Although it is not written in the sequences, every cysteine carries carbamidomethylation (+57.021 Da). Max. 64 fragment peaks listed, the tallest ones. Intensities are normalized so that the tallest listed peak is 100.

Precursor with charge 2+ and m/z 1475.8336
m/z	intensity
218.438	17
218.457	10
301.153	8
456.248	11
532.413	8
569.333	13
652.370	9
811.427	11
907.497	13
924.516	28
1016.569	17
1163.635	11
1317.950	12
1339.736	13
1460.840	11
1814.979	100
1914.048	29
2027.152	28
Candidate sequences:
  VVEQLQNLIVPQELLAFAQEIVSELK (confidence 90%)
Mods: none
Elemental formula: C135H224N32O41
Calculated mass: 2949.6427 Da
Precursor error: +3.4 ppm
Intensity explained: 81%
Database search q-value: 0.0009
Source protein: Apolipophorins (Q9U943)
Precursor neutral mass: 2949.653 Da
Fragment matches:
218.438	17	?
218.457	10	?
301.153	8	?
456.248	11	b4
532.413	8	?
569.333	13	b5
652.370	9	int. PQELLA
811.427	11	b7
907.497	13	b8-NH3
924.516	28	b8
1016.569	17	y9
1163.635	11	y10
1317.950	12	?
1339.736	13	?
1460.840	11	y13
1814.979	100	y16
1914.048	29	y17
2027.152	28	y18

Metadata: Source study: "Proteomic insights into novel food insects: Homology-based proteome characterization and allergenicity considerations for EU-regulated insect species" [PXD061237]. Sample conditions: material: dried whole insect powder. The enzyme used for digestion was trypsin. MS used: Q Exactive HF.